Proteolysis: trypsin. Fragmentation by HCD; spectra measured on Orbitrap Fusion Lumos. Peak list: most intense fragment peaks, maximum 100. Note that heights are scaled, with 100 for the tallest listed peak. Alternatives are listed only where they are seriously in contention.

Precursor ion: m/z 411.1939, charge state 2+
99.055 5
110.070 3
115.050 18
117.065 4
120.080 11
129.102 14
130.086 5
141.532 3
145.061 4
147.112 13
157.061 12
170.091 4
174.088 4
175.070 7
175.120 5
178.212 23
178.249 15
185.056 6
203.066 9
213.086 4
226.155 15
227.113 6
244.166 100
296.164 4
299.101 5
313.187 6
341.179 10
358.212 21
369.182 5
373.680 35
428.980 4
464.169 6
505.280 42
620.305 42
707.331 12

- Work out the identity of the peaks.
  - 147.11: y1
- 244.17: y2
- 358.21: y3
- 505.28: y4
- 620.31: y5
- 707.33: y6
- 115.05: b2
- 464.17: b5
- 129.10: y1-H2O
- 130.09: y1-NH3
- 226.16: y2-H2O
- 341.18: y3-NH3
- 373.68: y7-H2O++
- 299.10: b4-H2O
- 174.09: a3
- 117.07: int(GS-CO)
- 145.06: int(GS)
- 175.07: int(SD-CO)
- 185.06: int(SD-H2O)
- 203.07: int(SD)
- 120.08: immonium F

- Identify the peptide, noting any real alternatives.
  GGSDFNPK, secure

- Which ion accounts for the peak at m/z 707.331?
  m/z 707.331 is labelled y6, which refers to the last 6 residues (SDFNPK), charge 1+.